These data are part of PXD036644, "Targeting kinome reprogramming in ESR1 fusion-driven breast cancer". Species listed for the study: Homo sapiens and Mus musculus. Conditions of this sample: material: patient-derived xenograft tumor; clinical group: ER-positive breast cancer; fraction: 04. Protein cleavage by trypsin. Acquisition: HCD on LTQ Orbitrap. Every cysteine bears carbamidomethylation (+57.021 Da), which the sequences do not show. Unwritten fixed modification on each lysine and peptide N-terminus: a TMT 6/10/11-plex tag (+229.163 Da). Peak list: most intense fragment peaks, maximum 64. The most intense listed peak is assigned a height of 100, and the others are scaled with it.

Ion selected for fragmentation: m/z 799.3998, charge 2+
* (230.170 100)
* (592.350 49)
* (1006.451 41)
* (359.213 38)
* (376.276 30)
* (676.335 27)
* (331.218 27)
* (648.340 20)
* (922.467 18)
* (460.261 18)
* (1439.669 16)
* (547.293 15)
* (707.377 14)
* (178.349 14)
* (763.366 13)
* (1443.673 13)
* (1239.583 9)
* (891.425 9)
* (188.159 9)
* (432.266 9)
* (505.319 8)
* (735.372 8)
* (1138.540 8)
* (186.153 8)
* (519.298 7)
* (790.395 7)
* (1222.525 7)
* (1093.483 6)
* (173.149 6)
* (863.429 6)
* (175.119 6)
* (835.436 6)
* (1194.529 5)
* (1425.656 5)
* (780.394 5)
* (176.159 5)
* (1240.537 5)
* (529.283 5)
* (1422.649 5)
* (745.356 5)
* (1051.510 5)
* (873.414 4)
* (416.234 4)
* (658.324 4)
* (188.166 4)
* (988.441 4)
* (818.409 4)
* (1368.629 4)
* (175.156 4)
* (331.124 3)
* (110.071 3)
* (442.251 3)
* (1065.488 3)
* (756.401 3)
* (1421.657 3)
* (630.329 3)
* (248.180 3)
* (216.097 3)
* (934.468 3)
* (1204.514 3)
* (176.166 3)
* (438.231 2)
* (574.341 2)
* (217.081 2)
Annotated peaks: 376.276: y1 +K, 505.319: y2 +E, 592.350: y3 +S, 707.377: y4 +D, 835.436: y5 +Q, 922.467: y6 +S, 1051.510: y7 +E, 1138.540: y8 +S, 1239.583: y9 +T, 359.213: b1 +E, 460.261: b2 +T, 547.293: b3 +S, 676.335: b4 +E, 763.366: b5 +S, 891.425: b6 +Q, 1006.451: b7 +D, 1093.483: b8 +S, 1222.525: b9 +E, 574.341: y3-H2O, 818.409: y5-NH3, 442.251: b2-H2O, 529.283: b3-H2O, 658.324: b4-H2O, 745.356: b5-H2O, 873.414: b6-H2O, 988.441: b7-H2O, 1204.514: b9-H2O, 331.218: a1, 432.266: a2, 519.298: a3, 648.340: a4, 735.372: a5, 863.429: a6, 1065.488: a8, 1194.529: a9, 790.395: precursor-H2O²⁺, 216.097: int. SQ, 217.081: int. SE, 331.124: int. SQD, 230.170: cleaved tag
Top hit: ETSESQDSEK (prob. 0.99)
Molecular formula: C59[13C]8H110N14[15N]2O28
Theoretical neutral mass: 1596.7885 Da
Explained intensity: 80%
Cleavages seen: 9 of 9
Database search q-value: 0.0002
From protein: Small ribosomal subunit protein mS31 (MRPS31, Q92665)